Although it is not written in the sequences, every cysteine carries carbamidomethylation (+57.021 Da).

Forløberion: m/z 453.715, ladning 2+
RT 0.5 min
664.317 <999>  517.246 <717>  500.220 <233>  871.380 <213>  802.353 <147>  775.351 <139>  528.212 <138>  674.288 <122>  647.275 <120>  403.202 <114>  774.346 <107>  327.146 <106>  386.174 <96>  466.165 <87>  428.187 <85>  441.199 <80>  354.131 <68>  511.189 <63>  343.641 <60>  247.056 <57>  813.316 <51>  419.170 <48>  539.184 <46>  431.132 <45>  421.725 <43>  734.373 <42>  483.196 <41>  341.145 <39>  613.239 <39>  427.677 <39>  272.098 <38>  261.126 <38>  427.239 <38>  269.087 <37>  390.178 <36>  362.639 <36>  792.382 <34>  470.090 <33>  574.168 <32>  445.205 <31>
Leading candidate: NQFNNNR
Reliability: 99%
Calculated mass: 905.4104 Da | Bond coverage: 4 of 6 | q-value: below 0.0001 | Order not shown by the fragments: N5-R7
What each peak is: 403.20 -> y(3) | 517.25 -> y(4) | 664.32 -> y(5) | 792.38 -> y(6) | 390.18 -> b(3) | 386.17 -> y(3)-NH3 | 500.22 -> y(4)-NH3 | 775.35 -> y(6)-NH3 | 445.21 -> precursor-NH3(2+)

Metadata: Sample origin: Flavobacterium johnsoniae. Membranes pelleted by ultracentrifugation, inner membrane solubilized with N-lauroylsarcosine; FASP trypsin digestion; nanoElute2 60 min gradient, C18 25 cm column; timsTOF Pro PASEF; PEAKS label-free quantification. Enzyme used for proteolysis: trypsin. The instrument was timsTOF Pro.